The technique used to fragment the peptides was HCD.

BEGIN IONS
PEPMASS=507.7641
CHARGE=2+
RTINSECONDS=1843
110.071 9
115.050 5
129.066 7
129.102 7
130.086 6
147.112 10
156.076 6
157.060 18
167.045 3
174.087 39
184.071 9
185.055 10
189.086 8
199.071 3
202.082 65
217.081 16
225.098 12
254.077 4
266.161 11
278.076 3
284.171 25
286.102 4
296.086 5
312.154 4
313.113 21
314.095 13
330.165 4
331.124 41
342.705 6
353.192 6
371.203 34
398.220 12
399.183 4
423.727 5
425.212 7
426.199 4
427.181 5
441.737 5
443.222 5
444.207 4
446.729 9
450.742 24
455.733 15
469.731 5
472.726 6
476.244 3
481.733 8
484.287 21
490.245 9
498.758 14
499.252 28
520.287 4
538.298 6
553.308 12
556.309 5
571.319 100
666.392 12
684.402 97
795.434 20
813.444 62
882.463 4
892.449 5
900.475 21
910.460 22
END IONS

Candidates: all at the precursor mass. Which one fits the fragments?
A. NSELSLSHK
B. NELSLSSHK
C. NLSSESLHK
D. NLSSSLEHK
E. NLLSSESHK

The answer is A.

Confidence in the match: 99%
Annotated peaks:
* 110.071 = Imm-H
* 129.102 = y1-H2O
* 130.086 = y1-NH3
* 147.112 = y1
* 174.087 = a2
* 184.071 = b2-H2O
* 185.055 = b2-NH3
* 189.086 = int. SE-CO
* 199.071 = int. SE-H2O
* 202.082 = b2
* 217.081 = int. SE
* 225.098 = int. SH
* 266.161 = y2-H2O
* 284.171 = y2
* 312.154 = int. SEL-H2O
* 313.113 = b3-H2O
* 314.095 = b3-NH3
* 330.165 = int. SEL
* 331.124 = b3
* 342.705 = y6++
* 353.192 = y3-H2O
* 371.203 = y3
* 398.220 = y7-H2O++
* 425.212 = int. SLSH
* 426.199 = b4-H2O
* 427.181 = b4-NH3
* 441.737 = y8-H2O++
* 444.207 = b4
* 450.742 = y8++
* 484.287 = y4
* 498.758 = precursor-H2O++
* 499.252 = precursor-NH3++
* 553.308 = y5-H2O
* 571.319 = y5
* 666.392 = y6-H2O
* 684.402 = y6
* 795.434 = y7-H2O
* 813.444 = y7
* 882.463 = y8-H2O
* 900.475 = y8